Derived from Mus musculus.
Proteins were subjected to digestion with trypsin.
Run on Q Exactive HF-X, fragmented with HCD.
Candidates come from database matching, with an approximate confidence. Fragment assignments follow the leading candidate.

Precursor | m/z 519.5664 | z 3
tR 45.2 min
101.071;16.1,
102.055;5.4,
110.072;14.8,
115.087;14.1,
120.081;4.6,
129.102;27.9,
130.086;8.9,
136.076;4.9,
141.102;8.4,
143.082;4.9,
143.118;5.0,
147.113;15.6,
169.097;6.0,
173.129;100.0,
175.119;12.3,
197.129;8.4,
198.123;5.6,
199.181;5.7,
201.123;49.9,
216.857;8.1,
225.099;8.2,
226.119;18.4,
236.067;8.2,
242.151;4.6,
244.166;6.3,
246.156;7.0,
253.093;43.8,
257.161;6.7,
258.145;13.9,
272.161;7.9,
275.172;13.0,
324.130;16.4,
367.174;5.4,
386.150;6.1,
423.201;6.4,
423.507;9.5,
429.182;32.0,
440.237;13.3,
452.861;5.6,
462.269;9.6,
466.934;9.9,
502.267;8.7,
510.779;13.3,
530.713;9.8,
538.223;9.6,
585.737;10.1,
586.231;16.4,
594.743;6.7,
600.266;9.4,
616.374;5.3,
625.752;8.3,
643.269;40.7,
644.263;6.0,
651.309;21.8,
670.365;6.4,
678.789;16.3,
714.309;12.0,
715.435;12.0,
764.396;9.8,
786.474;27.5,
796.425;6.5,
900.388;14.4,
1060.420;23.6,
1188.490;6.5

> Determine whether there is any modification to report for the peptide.
Yes, specifically carbamidomethylation on C6 and carbamidomethylation on C9.

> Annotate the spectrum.
immonium Q at 101.071, immonium H at 110.072, AP-28 internal at 141.102, AP internal at 169.097, a2 at 173.129, y1 at 175.119, PQ-28 internal at 198.123, b2 at 201.123, PQ internal at 226.119, a3 at 244.166, y2 at 246.156, b3 at 272.161, PQC(cam) internal at 386.150, y10(3+) at 429.182, y4 at 440.237, y11(3+) at 452.861, y8(2+) at 530.713, y9-17(2+) at 586.231, y9(2+) at 594.743, y5 at 600.266, y10(2+) at 643.269, y11(2+) at 678.789, y6 at 714.309, y7 at 900.388, y8 at 1060.420

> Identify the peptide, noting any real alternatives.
{"SIAPQC(cam)WNC(cam)GHAR": "near certain"}
Probably mixed in: DHAVDLIQK (2+), giving y1 at 147.113, b2 at 253.093, y2 at 275.172, b3 at 324.130, b4 at 423.201, b5 at 538.223, b6 at 651.309, y6 at 715.435, b7 at 764.396, y7 at 786.474